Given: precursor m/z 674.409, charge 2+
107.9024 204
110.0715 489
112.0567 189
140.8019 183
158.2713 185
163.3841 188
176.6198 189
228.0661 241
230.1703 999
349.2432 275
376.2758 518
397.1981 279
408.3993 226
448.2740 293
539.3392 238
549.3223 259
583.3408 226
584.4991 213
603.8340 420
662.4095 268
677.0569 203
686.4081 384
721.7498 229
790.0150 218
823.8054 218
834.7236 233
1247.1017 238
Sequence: [+229.1629]-FATIFYK[+229.1629]
Assignment confidence: 98%
Formula: C62[13C]8H104N10[15N]2O14; Intensity explained: 41%; Cleavages seen: 5 of 6; Species: Oryctolagus cuniculus; Neutral mass: 1346.803 Da
Peak labels: 230.1703 -> whole tag; 349.2432 -> a1; 376.2758 -> y1; 448.2740 -> b2; 539.3392 -> y2; 549.3223 -> b3; 662.4095 -> b4; 686.4081 -> y3

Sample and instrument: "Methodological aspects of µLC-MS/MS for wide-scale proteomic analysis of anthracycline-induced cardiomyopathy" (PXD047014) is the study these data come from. In terms of species, the sample is from Oryctolagus cuniculus. Sample details: strain: New Zealand White; material: left ventricular myocardium; tmt channels: daunorubicin-treated and saline control, 3 animals each. The proteins underwent trypsin digestion. Acquisition details: instrument Q Exactive, fragmentation HCD.